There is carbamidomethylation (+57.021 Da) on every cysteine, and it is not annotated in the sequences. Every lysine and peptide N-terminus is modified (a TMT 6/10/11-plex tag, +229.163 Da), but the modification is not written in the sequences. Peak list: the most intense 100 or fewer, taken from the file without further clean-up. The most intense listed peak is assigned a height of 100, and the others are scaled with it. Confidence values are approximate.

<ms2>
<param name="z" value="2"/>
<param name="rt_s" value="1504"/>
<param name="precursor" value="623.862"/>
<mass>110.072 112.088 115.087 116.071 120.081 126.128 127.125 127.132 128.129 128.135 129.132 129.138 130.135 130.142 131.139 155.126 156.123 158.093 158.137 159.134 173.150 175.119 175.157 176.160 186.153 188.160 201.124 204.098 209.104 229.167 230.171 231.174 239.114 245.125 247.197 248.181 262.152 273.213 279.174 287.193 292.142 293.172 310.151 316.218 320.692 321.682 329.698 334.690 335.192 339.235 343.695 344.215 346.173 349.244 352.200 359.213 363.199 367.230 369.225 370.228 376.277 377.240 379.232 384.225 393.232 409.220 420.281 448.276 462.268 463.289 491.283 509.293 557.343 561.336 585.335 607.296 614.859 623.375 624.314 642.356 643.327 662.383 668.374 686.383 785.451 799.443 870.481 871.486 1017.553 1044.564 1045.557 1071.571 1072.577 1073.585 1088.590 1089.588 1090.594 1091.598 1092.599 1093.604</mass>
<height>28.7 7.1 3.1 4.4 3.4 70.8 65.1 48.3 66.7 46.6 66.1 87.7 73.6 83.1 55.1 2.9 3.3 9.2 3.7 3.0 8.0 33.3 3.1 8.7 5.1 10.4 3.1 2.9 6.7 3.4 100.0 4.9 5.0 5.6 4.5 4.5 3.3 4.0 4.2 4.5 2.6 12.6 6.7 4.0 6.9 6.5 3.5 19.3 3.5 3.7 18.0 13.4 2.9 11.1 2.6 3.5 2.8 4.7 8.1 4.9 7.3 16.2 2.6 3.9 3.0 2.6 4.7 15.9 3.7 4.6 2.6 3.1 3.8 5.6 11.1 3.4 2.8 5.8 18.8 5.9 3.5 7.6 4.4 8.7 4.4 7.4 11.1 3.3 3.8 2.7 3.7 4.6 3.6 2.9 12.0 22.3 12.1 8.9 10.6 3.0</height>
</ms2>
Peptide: FAHTVVTSR [0.99]
Matched intensity: 77%
Source protein: Inter alpha-trypsin inhibitor, heavy chain 4 (Itih4, A6X935)
Location: 48-56
Protein's organism: Mus musculus
Neutral mass: 1245.709 Da
Order taken from the database: none
Peak assignments: 110.07 = imm. H, 112.09 = imm. R-NH3, 120.08 = imm. F, 126.13 = reporter ion, 127.13 = reporter ion, 127.13 = reporter ion, 128.13 = reporter ion, 128.14 = reporter ion, 129.13 = reporter ion, 129.14 = reporter ion, 130.14 = reporter ion, 130.14 = reporter ion, 131.14 = reporter ion, 158.09 = y1-NH3, 175.12 = y1, 230.17 = cleaved tag, 231.17 = cleaved tag+i, 245.13 = y2-NH3, 262.15 = y2, 292.14 = internal-AHT-H2O, 310.15 = internal-AHT, 334.69 = b4-H2O^2, 335.19 = b4-H2O^2+i, 343.70 = b4^2, 346.17 = y3-NH3, 349.24 = a1, 363.20 = y3, 377.24 = b1, 384.23 = b5-H2O^2, 393.23 = b5^2, 409.22 = internal-AHTV, 420.28 = a2, 448.28 = b2, 462.27 = y4, 557.34 = a3, 561.34 = y5, 585.34 = b3, 614.86 = parent-H2O^2, 662.38 = y6, 668.37 = b4-H2O, 686.38 = b4, 785.45 = b5, 799.44 = y7, 870.48 = y8, 871.49 = y8+i

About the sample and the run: Organism(s): Mus musculus. Sample details: material: skeletal muscle. The digesting enzyme was trypsin. The instrument used was Q Exactive HF.